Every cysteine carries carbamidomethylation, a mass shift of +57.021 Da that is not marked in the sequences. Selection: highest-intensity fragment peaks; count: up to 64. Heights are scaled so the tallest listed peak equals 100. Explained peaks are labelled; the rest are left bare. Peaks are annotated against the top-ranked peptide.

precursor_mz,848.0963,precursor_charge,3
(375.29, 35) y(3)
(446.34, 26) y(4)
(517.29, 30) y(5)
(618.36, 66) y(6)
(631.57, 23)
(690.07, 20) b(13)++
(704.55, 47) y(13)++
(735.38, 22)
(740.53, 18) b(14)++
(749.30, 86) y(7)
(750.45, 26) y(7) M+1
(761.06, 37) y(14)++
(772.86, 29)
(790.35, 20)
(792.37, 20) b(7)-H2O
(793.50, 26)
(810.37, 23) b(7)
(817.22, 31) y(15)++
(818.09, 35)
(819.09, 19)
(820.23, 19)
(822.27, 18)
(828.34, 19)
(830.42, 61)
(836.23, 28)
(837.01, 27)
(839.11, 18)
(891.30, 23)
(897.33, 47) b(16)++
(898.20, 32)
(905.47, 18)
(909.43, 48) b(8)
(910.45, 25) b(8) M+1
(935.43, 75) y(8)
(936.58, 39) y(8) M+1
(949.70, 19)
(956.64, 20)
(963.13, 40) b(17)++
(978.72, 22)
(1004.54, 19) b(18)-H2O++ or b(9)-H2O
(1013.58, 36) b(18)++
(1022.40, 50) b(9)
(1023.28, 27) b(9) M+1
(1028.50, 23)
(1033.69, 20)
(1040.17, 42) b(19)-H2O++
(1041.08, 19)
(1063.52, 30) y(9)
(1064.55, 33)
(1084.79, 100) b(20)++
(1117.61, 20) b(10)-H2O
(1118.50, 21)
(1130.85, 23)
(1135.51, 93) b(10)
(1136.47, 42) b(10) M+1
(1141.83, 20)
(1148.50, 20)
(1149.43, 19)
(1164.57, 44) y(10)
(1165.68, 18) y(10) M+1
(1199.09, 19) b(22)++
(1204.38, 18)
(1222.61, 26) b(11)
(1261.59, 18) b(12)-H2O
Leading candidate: YTSEITDVLISGVTQWMTAADLK 99%
Modifications: none
Elemental formula: C113H180N26O38S
Calculated monoisotopic mass: 2541.2673 Da
Source protein: Gamma-glutamyltranspeptidase 1 (A0A8W8LF55)
Location: 291-313
Observed mass: 2541.267 Da

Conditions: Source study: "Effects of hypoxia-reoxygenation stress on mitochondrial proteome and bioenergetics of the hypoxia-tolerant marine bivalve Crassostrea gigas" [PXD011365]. This one is from Magallana gigas. Conditions of this sample: material: gill mitochondria; extract: phosphoprotein-enriched mitochondrial proteins. The proteins underwent trypsin digestion. Fragment tolerance: 0.5 m/z.